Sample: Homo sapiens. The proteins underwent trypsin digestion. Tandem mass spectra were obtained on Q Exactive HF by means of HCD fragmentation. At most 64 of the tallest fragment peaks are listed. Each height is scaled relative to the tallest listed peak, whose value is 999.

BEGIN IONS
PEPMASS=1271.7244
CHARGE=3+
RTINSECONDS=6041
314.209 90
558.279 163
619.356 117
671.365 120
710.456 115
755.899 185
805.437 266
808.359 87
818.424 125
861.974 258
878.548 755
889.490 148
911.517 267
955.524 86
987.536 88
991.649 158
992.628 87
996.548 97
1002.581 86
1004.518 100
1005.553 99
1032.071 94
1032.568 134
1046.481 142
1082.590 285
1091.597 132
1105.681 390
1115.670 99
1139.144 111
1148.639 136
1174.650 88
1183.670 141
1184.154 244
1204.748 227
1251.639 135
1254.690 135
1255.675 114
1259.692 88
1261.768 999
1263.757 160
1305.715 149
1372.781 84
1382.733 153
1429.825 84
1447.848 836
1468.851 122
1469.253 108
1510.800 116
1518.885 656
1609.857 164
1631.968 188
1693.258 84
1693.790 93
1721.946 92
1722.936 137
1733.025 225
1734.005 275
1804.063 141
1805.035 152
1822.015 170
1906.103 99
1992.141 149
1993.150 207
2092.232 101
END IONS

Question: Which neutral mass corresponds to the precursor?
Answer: The value is 3812.151 Da, the product of (m/z − 1.00728) and 3.

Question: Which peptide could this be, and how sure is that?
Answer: TLVEDLFADKHIQVLVSTATLAWGVNLPAHTVIIK (confidence 99%)

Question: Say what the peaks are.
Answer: 1261.768 is y12 | 1447.848 is y13 | 878.548 is y8 | 1518.885 is y14 | 1105.681 is y10 | 1082.590 is b20-H2O++ | 911.517 is b16++ | 805.437 is b14++ | 861.974 is b15++ | 1204.748 is y11 | 1733.025 is y16 | 1993.150 is y19 iso1 | 1631.968 is y15 | 755.899 is b13++ | 1822.015 is b16 | 1609.857 is b14 | 558.279 is b5 | 1263.757 is y24-H2O++ | 991.649 is y9 | 1382.733 is b12 | 1992.141 is y19 | 1804.063 is y17 | 1183.670 is b22++ | 1722.936 is b15 | 1251.639 is b11-H2O | 1032.568 is b19-NH3++ | 1091.597 is b20++ | 818.424 is b7 | 671.365 is b6 | 619.356 is int PAHTVI | 1510.800 is b13 | 710.456 is y6 | 1139.144 is b21-H2O++ | 1005.553 is b18++ | 1032.071 is b19-H2O++ | 314.209 is b3 | 1174.650 is b22-H2O++ | 1429.825 is y13-H2O

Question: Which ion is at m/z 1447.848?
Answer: Assignment for m/z 1447.848: y13, i.e. the last 13 residues (WGVNLPAHTVIIK), charge 1+.